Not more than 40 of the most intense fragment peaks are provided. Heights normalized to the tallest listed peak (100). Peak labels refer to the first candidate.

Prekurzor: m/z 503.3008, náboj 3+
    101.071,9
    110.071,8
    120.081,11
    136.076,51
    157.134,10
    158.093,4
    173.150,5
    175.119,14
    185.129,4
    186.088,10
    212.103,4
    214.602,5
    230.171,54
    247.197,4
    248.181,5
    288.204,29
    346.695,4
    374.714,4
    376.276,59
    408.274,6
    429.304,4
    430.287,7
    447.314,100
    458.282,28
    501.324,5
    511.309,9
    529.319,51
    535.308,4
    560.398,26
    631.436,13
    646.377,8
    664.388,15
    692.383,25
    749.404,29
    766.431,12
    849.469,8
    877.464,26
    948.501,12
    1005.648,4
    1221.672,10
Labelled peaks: y1 376.276; y2 447.314; y3 560.398; y4 631.436; b1 458.282; b2 529.319; b3 692.383; b3^2 346.695; b4 749.404; b5 877.464; b6 948.501; y2-H2O 429.304; b2-H2O 511.309; a1 430.287; a2 501.324; a3 664.388; a5 849.469; internal AL-CO 157.134; internal GQ-CO 158.093; internal AL 185.129; internal GQ 186.088; immonium Q 101.071; immonium Y 136.076; tag ion 230.171
Suggested sequence: [+229.1629]-K[+100.0160]AYGQALAK[+229.1629]
Match confidence: strong, 90%
Formula: C63[13C]8H116N14[15N]2O19 | Theoretical neutral mass: 1506.8812 Da | Precursor mass error: -0.4 ppm | Bonds covered: 8 of 8 | Protein: Transketolase (TKT, P29401) | Residues: 319-327 | Taxon: Homo sapiens | Measured neutral mass: 1506.881 Da | Stretches of unproven order: none

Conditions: Material from Homo sapiens was analysed. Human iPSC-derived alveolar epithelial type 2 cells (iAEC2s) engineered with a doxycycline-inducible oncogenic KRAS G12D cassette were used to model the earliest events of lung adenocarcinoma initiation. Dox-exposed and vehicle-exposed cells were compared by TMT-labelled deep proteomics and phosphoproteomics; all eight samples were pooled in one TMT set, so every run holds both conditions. Sample conditions: strain: iPSC line with NKX2-1 GFP and SFTPC tdTomato reporters; material: iPSC-derived alveolar epithelial type 2 cells; genotype: doxycycline-inducible KRAS G12D in AAVS1; extract: whole proteome; tmt mix: doxycycline vs vehicle. Proteins were cut into peptides with trypsin. The instrument was Q Exactive HF-X. These are deconvoluted peaks, so an ion of higher charge, the precursor included, can appear at its 1+ m/z.